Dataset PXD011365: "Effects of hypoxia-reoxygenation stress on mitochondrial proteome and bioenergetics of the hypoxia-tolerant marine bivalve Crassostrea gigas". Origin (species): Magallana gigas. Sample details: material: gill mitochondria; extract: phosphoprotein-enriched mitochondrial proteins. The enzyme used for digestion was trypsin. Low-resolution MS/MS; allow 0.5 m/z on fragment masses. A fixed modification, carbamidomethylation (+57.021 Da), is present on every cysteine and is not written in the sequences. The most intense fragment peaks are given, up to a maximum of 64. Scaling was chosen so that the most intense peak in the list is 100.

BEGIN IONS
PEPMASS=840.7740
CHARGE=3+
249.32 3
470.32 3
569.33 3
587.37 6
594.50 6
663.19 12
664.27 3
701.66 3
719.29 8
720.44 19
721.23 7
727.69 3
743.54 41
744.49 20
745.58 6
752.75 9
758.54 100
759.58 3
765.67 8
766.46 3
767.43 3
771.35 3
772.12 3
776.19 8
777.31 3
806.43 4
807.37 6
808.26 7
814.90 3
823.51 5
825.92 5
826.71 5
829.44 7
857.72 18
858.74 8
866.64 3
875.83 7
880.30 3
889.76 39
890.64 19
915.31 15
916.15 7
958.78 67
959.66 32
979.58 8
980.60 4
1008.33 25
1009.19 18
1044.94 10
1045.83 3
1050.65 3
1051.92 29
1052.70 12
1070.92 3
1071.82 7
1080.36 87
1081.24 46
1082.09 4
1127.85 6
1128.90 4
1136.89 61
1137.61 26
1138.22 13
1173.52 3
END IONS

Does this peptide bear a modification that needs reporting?
No, none to report.

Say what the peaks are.
743.54 is y6 | 979.58 is y8 +HV | 1050.65 is y9 +A | 663.19 is y11²⁺ +HH | 719.29 is y12²⁺ +L | 776.19 is y13²⁺ +I | 857.72 is y14²⁺ +Y | 915.31 is y15²⁺ +D | 958.78 is y16²⁺ +S | 1008.33 is y17²⁺ +V | 1051.92 is y18²⁺ +S | 1080.36 is y19²⁺ +G | 720.44 is y19³⁺ | 1136.89 is y20²⁺ +L | 758.54 is y20³⁺ | 249.32 is b2 +TF | 807.37 is b8 | 771.35 is b14²⁺ | 889.76 is b16²⁺ +HV | 1173.52 is b21²⁺ | 744.49 is y6 M+1 | 980.60 is y8 M+1

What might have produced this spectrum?
TFLGSVSDYILHHAHVPVLVCR
Estimated confidence: 99%

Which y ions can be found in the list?
y6, y8, y9, y11, y12, y13, y14, y15, y16, y17, y18, y19 and y20.

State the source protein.
UspA domain-containing protein (A0A8W8MWU0), residues 308 to 329 (shared; other genes: 8).

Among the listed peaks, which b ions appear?
b2, b8, b14, b16 and b21.